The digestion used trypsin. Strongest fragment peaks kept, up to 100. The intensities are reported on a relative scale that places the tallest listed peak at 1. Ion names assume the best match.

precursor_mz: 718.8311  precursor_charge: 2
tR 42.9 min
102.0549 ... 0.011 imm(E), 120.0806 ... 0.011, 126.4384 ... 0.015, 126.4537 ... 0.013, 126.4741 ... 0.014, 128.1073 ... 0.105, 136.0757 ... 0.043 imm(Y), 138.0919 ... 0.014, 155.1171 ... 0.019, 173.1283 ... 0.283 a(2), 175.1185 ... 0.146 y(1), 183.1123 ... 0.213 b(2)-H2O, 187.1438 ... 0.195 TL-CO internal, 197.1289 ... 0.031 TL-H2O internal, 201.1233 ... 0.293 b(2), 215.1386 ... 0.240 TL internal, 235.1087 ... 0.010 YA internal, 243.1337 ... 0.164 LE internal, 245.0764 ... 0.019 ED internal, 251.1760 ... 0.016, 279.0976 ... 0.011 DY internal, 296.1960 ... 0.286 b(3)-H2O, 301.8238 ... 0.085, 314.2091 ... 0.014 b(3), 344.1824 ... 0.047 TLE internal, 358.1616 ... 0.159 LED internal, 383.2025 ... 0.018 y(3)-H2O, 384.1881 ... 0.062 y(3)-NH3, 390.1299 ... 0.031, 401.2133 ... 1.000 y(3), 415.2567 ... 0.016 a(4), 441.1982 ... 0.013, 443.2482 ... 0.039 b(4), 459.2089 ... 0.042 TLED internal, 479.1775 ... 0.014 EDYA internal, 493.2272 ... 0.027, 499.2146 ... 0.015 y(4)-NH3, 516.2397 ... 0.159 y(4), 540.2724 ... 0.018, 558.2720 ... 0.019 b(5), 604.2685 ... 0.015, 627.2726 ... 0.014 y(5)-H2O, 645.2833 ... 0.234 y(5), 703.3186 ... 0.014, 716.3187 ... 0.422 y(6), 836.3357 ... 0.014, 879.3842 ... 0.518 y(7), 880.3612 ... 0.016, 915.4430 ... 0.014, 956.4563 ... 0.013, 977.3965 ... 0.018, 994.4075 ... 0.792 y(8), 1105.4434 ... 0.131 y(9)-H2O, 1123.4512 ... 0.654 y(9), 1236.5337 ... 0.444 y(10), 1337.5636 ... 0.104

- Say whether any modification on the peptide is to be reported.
  No, there is none to report.

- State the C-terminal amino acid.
  It is arginine (R).

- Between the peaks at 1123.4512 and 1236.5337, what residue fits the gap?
  A difference of 113.0825 is observed; it matches leucine or isoleucine (L/I), residue mass 113.0841.

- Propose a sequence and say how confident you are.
  VTLEDYAEDPER 0.99